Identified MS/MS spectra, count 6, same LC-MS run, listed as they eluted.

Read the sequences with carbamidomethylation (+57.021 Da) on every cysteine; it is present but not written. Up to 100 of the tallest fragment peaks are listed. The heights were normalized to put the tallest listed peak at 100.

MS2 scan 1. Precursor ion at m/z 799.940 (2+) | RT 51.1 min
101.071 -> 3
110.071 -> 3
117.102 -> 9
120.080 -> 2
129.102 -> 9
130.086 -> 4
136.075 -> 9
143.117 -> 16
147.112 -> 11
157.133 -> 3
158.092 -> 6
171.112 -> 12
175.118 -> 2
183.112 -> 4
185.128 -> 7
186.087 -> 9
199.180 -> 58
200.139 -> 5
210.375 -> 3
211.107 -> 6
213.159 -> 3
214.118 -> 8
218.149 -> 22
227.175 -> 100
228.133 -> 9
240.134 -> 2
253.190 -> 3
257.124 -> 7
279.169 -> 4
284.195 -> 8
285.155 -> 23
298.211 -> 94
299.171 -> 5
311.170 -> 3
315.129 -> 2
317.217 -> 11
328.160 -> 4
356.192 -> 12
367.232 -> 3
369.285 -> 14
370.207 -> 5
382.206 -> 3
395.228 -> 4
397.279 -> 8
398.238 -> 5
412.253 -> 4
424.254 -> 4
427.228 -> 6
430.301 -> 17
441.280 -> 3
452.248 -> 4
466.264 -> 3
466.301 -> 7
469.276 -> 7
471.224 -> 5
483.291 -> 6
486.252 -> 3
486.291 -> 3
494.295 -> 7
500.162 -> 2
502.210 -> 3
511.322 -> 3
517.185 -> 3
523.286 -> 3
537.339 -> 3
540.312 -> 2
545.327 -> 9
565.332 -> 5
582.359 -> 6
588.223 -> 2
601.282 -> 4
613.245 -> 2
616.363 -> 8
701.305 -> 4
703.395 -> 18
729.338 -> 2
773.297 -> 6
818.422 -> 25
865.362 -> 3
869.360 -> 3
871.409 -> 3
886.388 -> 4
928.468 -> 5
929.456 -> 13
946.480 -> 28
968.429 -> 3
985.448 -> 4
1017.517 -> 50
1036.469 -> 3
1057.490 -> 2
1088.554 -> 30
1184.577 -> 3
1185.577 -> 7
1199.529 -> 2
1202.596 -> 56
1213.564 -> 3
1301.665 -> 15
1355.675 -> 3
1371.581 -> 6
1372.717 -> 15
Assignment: ILAVNAAQDSADLVAK (very strong, 99%)
Assignments: Q immonium (101.071) | y1-H2O+ (129.102) | y1-NH3+ (130.086) | int AV-CO (143.117) | y1+ (147.112) | int LA-CO (157.133) | int NA-CO (158.092) | int AV (171.112) | int LA (185.128) | int NA (186.087) | a2+ (199.180) | y2-H2O+ (200.139) | int LV (213.159) | int VN (214.118) | y2+ (218.149) | b2+ (227.175) | int NAA (257.124) | int LAV (284.195) | int AVN (285.155) | b3+ (298.211) | int AQD (315.129) | y3+ (317.217) | int AVNA (356.192) | a4+ (369.285) | b4+ (397.279) | int LAVN (398.238) | y4+ (430.301) | b5-NH3+ (494.295) | b5+ (511.322) | y5+ (545.327) | b6-NH3+ (565.332) | b6+ (582.359) | y6+ (616.363) | y7+ (703.395) | y8+ (818.422) | y9-H2O+ (928.468) | y9-NH3+ (929.456) | y9+ (946.480) | y10+ (1017.517) | y11+ (1088.554) | y12-H2O+ (1184.577) | y12-NH3+ (1185.577) | y12+ (1202.596) | y13+ (1301.665) | y14-NH3+ (1355.675)

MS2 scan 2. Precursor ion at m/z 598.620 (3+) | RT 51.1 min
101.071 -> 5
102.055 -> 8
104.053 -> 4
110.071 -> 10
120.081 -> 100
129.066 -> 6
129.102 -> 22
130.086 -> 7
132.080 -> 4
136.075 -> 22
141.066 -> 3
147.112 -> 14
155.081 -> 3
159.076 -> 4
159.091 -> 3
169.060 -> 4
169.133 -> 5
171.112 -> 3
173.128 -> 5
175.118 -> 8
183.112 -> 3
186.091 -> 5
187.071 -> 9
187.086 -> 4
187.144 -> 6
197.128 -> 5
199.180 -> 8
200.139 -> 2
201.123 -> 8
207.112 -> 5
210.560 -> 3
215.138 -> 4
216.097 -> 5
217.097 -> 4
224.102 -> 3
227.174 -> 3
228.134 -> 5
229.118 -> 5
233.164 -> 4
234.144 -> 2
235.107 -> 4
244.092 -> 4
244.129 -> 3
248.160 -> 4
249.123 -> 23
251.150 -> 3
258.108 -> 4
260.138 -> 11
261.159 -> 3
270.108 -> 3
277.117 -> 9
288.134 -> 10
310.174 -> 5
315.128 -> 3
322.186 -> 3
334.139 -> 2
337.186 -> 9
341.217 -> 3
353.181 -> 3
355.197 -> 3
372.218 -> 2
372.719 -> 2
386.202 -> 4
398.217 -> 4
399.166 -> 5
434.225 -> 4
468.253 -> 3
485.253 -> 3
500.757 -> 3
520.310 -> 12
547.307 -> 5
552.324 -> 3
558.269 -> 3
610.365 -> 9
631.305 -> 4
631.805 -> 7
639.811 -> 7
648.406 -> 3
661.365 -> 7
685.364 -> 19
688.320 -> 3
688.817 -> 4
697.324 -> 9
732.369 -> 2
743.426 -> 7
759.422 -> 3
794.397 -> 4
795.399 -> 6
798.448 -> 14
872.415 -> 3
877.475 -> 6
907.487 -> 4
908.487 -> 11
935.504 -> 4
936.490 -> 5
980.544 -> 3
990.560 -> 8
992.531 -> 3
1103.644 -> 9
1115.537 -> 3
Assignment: EGTLDGDNGHISLYFR (very strong, 99%)
Assignments: a1+ (102.055) | H immonium (110.071) | F immonium (120.081) | Y immonium (136.075) | a2+ (159.076) | b2-H2O+ (169.060) | y1+ (175.118) | b2+ (187.071) | b3-H2O+ (270.108) | y2+ (322.186) | y7++ (468.253) | y3+ (485.253) | y11-NH3++ (631.305) | y11++ (639.811) | y5+ (685.364) | y12-H2O++ (688.320) | y12-NH3++ (688.817) | y12++ (697.324) | y6+ (798.448) | y7+ (935.504) | y8+ (992.531)

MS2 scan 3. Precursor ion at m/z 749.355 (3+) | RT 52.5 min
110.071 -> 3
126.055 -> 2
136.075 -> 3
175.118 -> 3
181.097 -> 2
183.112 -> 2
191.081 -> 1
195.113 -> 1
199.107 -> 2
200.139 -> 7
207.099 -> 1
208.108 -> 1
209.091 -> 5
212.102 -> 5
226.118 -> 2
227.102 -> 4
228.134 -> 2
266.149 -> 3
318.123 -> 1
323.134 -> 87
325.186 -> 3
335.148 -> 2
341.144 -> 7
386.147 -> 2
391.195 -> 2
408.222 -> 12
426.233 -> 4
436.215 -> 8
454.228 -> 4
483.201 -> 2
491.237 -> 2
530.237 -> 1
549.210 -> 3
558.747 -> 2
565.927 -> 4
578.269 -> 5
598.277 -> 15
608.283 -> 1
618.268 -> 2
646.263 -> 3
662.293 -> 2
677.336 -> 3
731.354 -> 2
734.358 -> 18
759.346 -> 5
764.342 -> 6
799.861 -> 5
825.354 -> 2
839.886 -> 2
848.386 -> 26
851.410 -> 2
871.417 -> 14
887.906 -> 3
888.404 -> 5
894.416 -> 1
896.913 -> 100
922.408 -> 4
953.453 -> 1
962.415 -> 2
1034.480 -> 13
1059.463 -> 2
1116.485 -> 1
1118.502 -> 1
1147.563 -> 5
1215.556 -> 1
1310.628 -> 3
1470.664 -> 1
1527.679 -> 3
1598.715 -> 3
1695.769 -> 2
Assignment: EPNLPPAGCYIYHGVSGVCR (very strong, 99%)
Assignments: H immonium (110.071) | Y immonium (136.075) | y1+ (175.118) | int PP (195.113) | a2+ (199.107) | int NL-CO (200.139) | b2-H2O+ (209.091) | int PN (212.102) | int PAG (226.118) | b2+ (227.102) | int NL (228.134) | int PPA (266.149) | y2-NH3+ (318.123) | b3-H2O+ (323.134) | int PNL (325.186) | y2+ (335.148) | b3+ (341.144) | int PAGC (386.147) | a4+ (426.233) | y8++ (436.215) | b4+ (454.228) | int PPAGC (483.201) | y4+ (491.237) | int PAGCY (549.210) | y5+ (578.269) | int PPAGCY (646.263) | int PAGCYI (662.293) | y6+ (677.336) | y7+ (734.358) | y13++ (764.342) | y14++ (799.861) | y15++ (848.386) | y8+ (871.417) | y16-H2O++ (887.906) | y16-NH3++ (888.404) | y16++ (896.913) | y17++ (953.453) | y9+ (1034.480) | y10+ (1147.563) | y11+ (1310.628) | y12+ (1470.664) | y13+ (1527.679) | y14+ (1598.715) | y15+ (1695.769)

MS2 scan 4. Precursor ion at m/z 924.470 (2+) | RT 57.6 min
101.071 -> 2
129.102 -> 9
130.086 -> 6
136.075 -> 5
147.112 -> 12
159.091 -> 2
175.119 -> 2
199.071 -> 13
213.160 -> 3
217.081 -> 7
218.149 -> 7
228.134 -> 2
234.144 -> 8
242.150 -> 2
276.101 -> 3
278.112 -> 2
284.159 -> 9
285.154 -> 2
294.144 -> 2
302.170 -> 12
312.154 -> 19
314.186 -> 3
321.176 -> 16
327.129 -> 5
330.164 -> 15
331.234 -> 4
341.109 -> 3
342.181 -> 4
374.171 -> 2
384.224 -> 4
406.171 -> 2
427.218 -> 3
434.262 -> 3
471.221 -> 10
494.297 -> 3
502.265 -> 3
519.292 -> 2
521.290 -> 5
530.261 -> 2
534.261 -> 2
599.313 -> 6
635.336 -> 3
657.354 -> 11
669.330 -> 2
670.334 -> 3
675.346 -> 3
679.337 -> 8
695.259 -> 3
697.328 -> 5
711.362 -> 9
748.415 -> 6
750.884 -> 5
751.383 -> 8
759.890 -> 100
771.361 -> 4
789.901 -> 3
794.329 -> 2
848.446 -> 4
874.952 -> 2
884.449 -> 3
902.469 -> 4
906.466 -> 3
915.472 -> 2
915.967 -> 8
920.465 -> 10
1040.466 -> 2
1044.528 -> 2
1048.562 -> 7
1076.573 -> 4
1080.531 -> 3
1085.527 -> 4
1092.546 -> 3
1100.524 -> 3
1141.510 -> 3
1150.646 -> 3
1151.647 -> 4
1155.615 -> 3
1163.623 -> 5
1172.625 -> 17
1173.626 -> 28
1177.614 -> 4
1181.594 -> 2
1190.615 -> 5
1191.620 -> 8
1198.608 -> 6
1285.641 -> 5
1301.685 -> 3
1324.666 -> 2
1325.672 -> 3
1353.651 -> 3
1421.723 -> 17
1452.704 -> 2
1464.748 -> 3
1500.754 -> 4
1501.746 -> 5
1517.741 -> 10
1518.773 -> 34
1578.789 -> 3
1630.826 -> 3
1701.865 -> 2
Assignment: [+42.0106]-SSLPPFEKGDLNSLSSK (very strong, 99%)
Assignments: y1-H2O+ (129.102) | y1-NH3+ (130.086) | y1+ (147.112) | b2-H2O+ (199.071) | b2+ (217.081) | int LN (228.134) | y2+ (234.144) | a3+ (302.170) | b3-H2O+ (312.154) | y3+ (321.176) | b3+ (330.164) | int PPF (342.181) | int PFE (374.171) | b4+ (427.218) | y4+ (434.262) | int PPFE (471.221) | int PFEK (502.265) | y5+ (521.290) | int PPFEK (599.313) | y6+ (635.336) | y13++ (711.362) | y7+ (748.415) | y14-H2O++ (750.884) | y14-NH3++ (751.383) | y14++ (759.890) | p-H2O++ (915.472) | y9+ (920.465) | y10+ (1048.562) | b10+ (1100.524) | y11+ (1177.614) | y12+ (1324.666) | y12+ isotope (1325.672) | y13+ (1421.723) | y14-H2O+ (1500.754) | y14-NH3+ (1501.746) | y14+ (1518.773)

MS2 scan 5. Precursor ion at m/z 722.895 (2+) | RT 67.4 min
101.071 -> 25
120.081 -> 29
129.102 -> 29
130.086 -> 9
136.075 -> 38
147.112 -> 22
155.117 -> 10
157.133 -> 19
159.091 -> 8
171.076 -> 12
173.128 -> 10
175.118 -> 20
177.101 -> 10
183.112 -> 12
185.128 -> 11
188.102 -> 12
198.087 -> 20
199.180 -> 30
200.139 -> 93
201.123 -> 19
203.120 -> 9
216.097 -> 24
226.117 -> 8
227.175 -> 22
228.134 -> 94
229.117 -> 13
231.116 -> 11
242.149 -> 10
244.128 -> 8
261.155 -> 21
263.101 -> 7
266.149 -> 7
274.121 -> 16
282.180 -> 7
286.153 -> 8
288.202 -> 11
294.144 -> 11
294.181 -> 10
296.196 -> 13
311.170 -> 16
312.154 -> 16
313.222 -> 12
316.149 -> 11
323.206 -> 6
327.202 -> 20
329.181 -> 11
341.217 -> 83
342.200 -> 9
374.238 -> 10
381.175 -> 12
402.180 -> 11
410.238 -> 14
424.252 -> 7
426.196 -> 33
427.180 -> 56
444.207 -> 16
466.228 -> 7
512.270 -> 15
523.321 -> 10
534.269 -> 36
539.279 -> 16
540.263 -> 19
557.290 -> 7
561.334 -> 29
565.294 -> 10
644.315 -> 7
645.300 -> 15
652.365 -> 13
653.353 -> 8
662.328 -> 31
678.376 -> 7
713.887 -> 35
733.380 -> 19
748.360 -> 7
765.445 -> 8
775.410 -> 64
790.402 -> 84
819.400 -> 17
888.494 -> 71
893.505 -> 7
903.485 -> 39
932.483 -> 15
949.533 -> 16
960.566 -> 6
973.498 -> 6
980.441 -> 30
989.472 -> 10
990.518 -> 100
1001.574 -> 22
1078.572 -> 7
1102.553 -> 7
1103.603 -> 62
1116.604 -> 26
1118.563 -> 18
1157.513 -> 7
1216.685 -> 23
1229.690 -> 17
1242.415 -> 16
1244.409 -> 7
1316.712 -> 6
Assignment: QSLDIILQCLNK (very strong, 99%)
Assignments: a1+ (101.071) | y1-H2O+ (129.102) | y1-NH3+ (130.086) | y1+ (147.112) | a2+ (188.102) | b2-H2O+ (198.087) | b2+ (216.097) | y2-NH3+ (244.128) | y2+ (261.155) | b3-H2O+ (311.170) | b3-NH3+ (312.154) | int SLD (316.149) | b3+ (329.181) | int LDI (342.200) | y3+ (374.238) | int LQC (402.180) | b4-H2O+ (426.196) | b4-NH3+ (427.180) | b4+ (444.207) | y4+ (534.269) | b5-H2O+ (539.279) | b5-NH3+ (540.263) | b5+ (557.290) | y5-NH3+ (645.300) | b6-H2O+ (652.365) | b6-NH3+ (653.353) | y5+ (662.328) | p-H2O++ (713.887) | b7-H2O+ (765.445) | y6+ (775.410) | y7+ (888.494) | b8-H2O+ (893.505) | y8+ (1001.574) | y9+ (1116.604) | y10+ (1229.690) | y11+ (1316.712)

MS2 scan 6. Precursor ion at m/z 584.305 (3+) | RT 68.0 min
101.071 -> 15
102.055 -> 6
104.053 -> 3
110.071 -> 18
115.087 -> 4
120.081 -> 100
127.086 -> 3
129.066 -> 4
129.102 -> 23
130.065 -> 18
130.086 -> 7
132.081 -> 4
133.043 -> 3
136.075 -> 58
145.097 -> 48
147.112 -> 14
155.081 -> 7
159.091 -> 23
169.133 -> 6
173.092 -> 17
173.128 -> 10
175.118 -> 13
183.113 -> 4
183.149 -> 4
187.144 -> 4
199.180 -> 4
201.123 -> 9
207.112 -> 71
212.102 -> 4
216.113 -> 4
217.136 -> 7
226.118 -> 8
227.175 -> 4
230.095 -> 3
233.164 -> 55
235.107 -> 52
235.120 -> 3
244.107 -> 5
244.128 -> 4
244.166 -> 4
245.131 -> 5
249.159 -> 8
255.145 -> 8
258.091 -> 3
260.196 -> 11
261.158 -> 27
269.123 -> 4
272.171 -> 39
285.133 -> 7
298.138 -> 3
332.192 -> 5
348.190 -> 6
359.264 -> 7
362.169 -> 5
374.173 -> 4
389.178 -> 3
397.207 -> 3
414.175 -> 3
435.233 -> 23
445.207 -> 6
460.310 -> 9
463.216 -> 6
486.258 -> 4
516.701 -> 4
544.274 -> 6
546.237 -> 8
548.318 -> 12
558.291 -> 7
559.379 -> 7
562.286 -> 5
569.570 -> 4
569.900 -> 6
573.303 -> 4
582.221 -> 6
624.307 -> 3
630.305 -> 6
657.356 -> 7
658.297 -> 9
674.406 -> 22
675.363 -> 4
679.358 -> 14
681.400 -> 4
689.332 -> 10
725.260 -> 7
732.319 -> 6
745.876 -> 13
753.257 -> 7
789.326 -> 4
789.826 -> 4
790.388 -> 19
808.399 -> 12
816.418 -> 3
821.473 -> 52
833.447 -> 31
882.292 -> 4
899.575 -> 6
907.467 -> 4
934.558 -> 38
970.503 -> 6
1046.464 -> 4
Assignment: FLLMEFHPGAYLANK (very strong, 99%)
Assignments: E immonium (102.055) | M immonium (104.053) | H immonium (110.071) | F immonium (120.081) | y1-H2O+ (129.102) | y1-NH3+ (130.086) | Y immonium (136.075) | y1+ (147.112) | int PGA (226.118) | a2+ (233.164) | y2-NH3+ (244.128) | b2+ (261.158) | y3+ (332.192) | int AYL (348.190) | int LME (374.173) | int PGAY (389.178) | int EFH (414.175) | int PGAYLA (573.303) | y12++ (689.332) | b13++ (745.876) | y8-NH3+ (816.418) | y8+ (833.447) | y9+ (970.503)

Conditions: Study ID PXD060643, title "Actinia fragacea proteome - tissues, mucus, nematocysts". Species of origin: Actinia fragacea. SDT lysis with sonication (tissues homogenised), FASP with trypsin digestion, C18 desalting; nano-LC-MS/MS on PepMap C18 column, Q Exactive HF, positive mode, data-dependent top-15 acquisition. Experimental condition: material: nematocysts; extract: SDT buffer protein extract, trypsin digest. Proteins were proteolysed with trypsin. Measurements were performed with Q Exactive HF as the instrument.